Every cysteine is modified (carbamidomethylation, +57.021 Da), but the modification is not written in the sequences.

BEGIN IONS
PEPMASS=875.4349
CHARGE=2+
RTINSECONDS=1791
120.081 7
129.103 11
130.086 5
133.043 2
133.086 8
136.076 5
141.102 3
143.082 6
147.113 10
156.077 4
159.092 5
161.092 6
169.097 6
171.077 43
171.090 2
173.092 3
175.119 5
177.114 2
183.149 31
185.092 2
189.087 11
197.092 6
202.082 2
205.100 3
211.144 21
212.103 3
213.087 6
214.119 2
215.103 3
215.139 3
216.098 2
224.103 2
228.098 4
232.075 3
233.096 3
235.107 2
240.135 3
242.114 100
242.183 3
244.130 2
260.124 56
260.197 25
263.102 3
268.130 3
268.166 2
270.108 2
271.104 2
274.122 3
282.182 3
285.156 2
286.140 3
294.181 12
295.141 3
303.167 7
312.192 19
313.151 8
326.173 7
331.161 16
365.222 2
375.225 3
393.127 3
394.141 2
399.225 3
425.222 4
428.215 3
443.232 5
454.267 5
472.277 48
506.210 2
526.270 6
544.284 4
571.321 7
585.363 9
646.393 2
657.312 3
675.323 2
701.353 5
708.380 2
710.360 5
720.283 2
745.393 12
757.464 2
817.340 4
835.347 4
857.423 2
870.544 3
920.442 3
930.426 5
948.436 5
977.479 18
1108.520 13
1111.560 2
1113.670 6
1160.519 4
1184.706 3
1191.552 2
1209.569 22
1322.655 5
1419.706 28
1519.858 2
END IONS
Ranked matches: {"STAAPLTMTMCLPDLK": "99%"}
Calculated mass: 1748.8511 Da | Error: +2.4 ppm | Organism: Homo sapiens | Observed mass: 1748.855 Da | Order not fixed by the main ion series: S1-T2, T9-M10
Fragment ions:
mz,ion
129.103,y1-H2O
130.086,y1-NH3
133.043,C(cam) immonium
141.102,internal AP-CO
143.082,internal AA
147.113,y1
161.092,a2
169.097,internal AP
171.077,b2-H2O
173.092,internal TA
183.149,internal PL-CO
185.092,internal PD-CO
189.087,b2
205.100,internal TM-CO
211.144,internal PL
213.087,internal PD
215.139,internal LT
233.096,internal TM
240.135,internal AAP
242.114,b3-H2O
244.130,internal TAA
260.124,b3
260.197,y2
274.122,internal CL
282.182,internal APL
294.181,internal PLT-H2O
303.167,a4
312.192,internal PLT
313.151,b4-H2O
326.173,internal LPD
331.161,b4
375.225,y3
393.127,internal TMC
428.215,b5
443.232,internal PLTM
454.267,y4-H2O
472.277,y4
506.210,internal TMCL
544.284,internal PLTMT
585.363,y5
675.323,internal PLTMTM
701.353,y12-H2O++
710.360,y12++
745.393,y6
977.479,y8
1108.520,y9
1191.552,y10-H2O
1209.569,y10
1322.655,y11
1419.706,y12

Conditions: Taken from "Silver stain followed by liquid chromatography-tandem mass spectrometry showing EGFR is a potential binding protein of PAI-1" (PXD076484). The sample analysed here came from Homo sapiens. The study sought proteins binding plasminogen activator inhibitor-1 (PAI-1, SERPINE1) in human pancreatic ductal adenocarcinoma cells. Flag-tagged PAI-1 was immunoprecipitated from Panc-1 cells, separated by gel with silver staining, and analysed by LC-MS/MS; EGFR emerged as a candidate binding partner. Recorded for this sample: strain: Panc-1; material: pancreatic ductal adenocarcinoma cells; treatment: pull-down with bait Flag-PAI-1; extract: anti-Flag immunoprecipitate. Protease for the digest: trypsin. Instrument used: Q Exactive Plus. Fragmentation used: HCD.